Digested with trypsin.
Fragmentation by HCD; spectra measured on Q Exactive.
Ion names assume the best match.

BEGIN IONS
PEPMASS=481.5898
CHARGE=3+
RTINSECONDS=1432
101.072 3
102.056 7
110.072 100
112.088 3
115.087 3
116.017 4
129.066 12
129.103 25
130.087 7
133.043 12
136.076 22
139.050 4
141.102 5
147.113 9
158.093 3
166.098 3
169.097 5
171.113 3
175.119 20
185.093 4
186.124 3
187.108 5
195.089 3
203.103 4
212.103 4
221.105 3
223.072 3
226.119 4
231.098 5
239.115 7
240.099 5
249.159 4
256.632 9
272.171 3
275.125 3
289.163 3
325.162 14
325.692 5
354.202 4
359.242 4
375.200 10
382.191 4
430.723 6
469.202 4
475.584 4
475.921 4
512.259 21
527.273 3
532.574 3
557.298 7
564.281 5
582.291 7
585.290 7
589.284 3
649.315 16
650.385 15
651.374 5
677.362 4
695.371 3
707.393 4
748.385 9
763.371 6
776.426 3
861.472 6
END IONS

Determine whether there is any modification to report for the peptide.
The answer is no.

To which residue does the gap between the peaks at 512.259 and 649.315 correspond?
Taking the difference yields 137.056, in agreement with histidine (H), residue mass 137.059.

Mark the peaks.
{"175.119": "y1", "375.200": "y3", "512.259": "y4", "256.632": "y4++", "649.315": "y5", "325.162": "y5++", "748.385": "y6", "861.472": "y7", "239.115": "b2", "469.202": "b4", "582.291": "b5", "695.371": "b6", "158.093": "y1-NH3", "221.105": "b2-H2O", "564.281": "b5-H2O", "677.362": "b6-H2O", "776.426": "b7-H2O", "475.584": "p-H2O+++", "185.093": "int TT-H2O", "203.103": "int TT", "231.098": "int TE", "275.125": "int HH", "102.056": "immonium E", "110.072": "immonium H", "112.088": "immonium R-NH3", "475.921": "p-H2O+++ isotope"}

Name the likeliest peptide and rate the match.
HTTEILVHHAER (confident, 99%)

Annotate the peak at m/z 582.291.
Peak m/z 582.291 -> b5: the first 5 residues (HTTEI), charge 1+.